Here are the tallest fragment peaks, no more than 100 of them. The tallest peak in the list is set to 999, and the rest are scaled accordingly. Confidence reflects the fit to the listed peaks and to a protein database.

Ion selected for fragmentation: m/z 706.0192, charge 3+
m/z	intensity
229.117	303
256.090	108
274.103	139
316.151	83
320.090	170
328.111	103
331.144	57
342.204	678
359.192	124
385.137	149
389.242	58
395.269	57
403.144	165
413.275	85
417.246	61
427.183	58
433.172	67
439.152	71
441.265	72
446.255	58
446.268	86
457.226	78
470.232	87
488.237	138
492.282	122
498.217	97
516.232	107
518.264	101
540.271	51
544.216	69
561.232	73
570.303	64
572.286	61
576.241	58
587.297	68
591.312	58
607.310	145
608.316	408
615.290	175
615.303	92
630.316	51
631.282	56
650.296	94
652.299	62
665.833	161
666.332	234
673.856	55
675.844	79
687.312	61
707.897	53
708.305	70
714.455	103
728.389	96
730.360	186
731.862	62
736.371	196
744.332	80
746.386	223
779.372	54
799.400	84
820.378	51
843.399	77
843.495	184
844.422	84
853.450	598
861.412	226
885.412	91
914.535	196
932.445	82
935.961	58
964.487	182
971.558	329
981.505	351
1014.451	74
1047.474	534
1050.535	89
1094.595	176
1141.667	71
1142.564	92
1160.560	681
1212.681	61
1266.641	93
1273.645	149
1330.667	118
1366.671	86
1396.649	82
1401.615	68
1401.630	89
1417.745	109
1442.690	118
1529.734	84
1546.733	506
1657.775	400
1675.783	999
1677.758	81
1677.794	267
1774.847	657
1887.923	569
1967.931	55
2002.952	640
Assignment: IDLVESEGILDADHYGLEK (secure, 99%)
Modifications: none
Calculated monoisotopic mass: 2115.0372 Da
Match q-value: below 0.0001
Species: Caulobacter vibrioides
Measured neutral mass: 2115.036 Da
Peak labels: 229.117 [b2] | 256.090 [internal SEG-H2O] | 274.103 [internal SEG] | 316.151 [internal VES] | 342.204 [b3] | 389.242 [y3] | 403.144 [internal ESEG] | 413.275 [a4] | 441.265 [b4] | 446.255 [y4] | 457.226 [internal DLVE] | 570.303 [b5] | 591.312 [y5-H2O] | 665.833 [y12++] | 666.332 [y12++ 13C] | 730.360 [y13++] | 746.386 [y6] | 843.399 [b8] | 861.412 [y7] | 932.445 [y8] | 935.961 [y17-NH3++] | 1047.474 [y9] | 1142.564 [y10-H2O] | 1160.560 [y10] | 1273.645 [y11] | 1330.667 [y12] | 1442.690 [y13-NH3] | 1529.734 [y14-NH3] | 1546.733 [y14] | 1657.775 [y15-H2O] | 1675.783 [y15] | 1774.847 [y16] | 1887.923 [y17] | 2002.952 [y18]

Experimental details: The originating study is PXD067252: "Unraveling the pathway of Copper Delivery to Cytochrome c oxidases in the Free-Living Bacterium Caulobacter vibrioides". In terms of species, the sample is from Caulobacter vibrioides NA1000. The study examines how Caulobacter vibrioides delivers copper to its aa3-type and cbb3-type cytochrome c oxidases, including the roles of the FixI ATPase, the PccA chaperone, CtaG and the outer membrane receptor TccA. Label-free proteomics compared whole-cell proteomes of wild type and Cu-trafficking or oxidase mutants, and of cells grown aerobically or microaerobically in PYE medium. Sample details: strain: NA1000; material: whole cells. The digesting enzyme was trypsin. The instrument in this experiment was timsTOF Pro.